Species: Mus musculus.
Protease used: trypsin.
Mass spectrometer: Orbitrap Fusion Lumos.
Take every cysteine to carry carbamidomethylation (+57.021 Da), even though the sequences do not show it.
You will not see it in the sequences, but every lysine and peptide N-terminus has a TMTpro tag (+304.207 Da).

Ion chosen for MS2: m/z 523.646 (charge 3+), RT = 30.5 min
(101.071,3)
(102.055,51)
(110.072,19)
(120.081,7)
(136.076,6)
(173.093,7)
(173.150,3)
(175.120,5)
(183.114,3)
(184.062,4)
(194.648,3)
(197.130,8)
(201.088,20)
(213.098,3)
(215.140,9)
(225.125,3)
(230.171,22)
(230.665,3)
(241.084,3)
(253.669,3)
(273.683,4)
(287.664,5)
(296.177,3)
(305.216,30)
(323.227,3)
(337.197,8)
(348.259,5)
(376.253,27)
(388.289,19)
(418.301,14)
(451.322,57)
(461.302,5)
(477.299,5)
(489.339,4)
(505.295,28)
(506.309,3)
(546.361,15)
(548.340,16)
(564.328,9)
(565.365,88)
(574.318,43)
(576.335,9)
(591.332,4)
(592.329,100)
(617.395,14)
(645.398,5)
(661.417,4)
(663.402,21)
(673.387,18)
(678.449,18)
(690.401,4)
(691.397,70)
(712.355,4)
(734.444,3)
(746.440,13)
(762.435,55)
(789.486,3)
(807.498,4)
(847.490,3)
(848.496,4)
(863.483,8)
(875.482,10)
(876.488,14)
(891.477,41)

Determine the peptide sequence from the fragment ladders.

The precursor m/z of 523.646 at charge 3+ translates to a neutral mass of 1567.916 Da.

Series: y; read from: C-terminus; start: water plus a proton (19.018):
y1 451.322: +432.304 = K(+304.21)
y2 565.365: +114.043 = N
y3 678.449: +113.084 = L/I
y4 807.498: +129.049 = E
From the final y ion to the full peptide (MH+): 761.43 = unidentified residues

From the N-terminus, the b series, with one proton (1.007) as its origin:
b1 376.253: +375.246 = A with the terminal +304.21
b2 505.295: +129.042 = E
b3 592.329: +87.034 = S
b4 691.397: +99.068 = V
b5 762.435: +71.038 = A
b6 891.477: +129.042 = E
From the final b ion to the whole peptide (MH+ minus water): 659.44 = unidentified residues

The matching sequence is AESVAEINK, which has a calculated mass of 1567.907 Da. Telling L from I takes more than these masses.

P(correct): 0.99
Explained peaks:
  102.055 imm E
  173.093 int. AE-CO
  201.088 int. AE
  305.216 intact tag
  348.259 a(1)
  376.253 b(1)
  451.322 y(1)
  477.299 a(2)
  505.295 b(2)
  548.340 y(2)-NH3
  564.328 a(3)
  565.365 y(2)
  574.318 b(3)-H2O
  592.329 b(3)
  661.417 y(3)-NH3
  663.402 a(4)
  673.387 b(4)-H2O
  678.449 y(3)
  691.397 b(4)
  734.444 a(5)
  762.435 b(5)
  789.486 y(4)-H2O
  807.498 y(4)
  863.483 a(6)
  891.477 b(6)